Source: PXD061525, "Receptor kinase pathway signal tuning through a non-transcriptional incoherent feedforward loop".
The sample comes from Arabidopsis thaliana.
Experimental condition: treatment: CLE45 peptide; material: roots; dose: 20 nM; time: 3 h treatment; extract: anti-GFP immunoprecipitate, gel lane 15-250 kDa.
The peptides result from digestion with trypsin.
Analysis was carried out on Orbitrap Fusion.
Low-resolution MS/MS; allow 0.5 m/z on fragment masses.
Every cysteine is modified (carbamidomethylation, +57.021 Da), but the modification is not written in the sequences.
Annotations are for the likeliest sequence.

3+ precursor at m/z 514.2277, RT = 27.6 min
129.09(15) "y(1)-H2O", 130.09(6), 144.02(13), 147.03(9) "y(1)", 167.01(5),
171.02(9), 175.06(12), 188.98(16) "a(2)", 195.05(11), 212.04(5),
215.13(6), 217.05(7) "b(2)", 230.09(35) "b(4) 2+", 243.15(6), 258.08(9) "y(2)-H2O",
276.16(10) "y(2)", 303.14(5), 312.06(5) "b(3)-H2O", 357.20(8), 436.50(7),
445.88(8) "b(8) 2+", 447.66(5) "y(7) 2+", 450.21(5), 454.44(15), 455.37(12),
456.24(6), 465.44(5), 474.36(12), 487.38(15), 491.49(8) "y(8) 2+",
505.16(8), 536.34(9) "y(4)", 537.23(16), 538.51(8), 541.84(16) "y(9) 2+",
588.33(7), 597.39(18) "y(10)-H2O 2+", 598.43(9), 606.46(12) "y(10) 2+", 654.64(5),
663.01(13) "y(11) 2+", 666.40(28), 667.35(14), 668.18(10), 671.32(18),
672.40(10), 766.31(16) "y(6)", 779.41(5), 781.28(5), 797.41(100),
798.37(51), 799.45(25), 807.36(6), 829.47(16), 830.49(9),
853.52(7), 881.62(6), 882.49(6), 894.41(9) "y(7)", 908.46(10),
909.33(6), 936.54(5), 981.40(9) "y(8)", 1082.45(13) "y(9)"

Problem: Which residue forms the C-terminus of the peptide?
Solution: The residue is lysine (K).

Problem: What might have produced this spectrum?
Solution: {"DTIETSKDDMEEK": "confident, 99%"}

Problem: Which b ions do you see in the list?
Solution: b2, b4 and b8.

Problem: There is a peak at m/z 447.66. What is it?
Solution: Identity of m/z 447.66: y(7) 2+ - the last 7 residues (KDDMEEK), charge 2+.

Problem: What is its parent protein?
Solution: (thale cress) hypothetical protein (AT9943_LOCUS21765, A0A7G2FJE9), residues 766 to 778; it is shared, with other genes numbering 3.